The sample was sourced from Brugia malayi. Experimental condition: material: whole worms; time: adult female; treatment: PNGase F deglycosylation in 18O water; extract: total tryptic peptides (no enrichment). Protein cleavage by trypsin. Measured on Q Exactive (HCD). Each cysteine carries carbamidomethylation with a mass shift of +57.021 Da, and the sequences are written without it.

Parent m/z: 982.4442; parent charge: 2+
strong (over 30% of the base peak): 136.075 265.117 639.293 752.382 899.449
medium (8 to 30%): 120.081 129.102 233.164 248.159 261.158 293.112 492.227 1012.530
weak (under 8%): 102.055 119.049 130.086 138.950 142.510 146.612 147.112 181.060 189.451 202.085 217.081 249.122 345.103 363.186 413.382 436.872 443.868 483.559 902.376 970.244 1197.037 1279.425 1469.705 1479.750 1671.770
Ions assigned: {"y1 +K": 147.112, "y2 +T": 248.159, "y3 +D": 363.186, "y4 +E": 492.227, "y5 +F": 639.293, "y6 +L": 752.382, "y7 +F": 899.449, "y8 +L": 1012.530, "y14": 1671.770, "b2 +YE": 293.112, "y1-H2O": 129.102, "y1-NH3": 130.086, "a2": 265.117, "internal-DT": 217.081, "internal-LF-CO": 233.164, "internal-LF": 261.158, "internal-NDD": 345.103, "imm(E)": 102.055, "imm(F)": 120.081, "imm(Y)": 136.075}
Best candidate: YEENDDSVLFLFEDTK, probability 99%
Mods: none | Molecular formula: C88H126N18O33 | Calculated monoisotopic mass: 1962.8735 Da | Explained intensity: 84%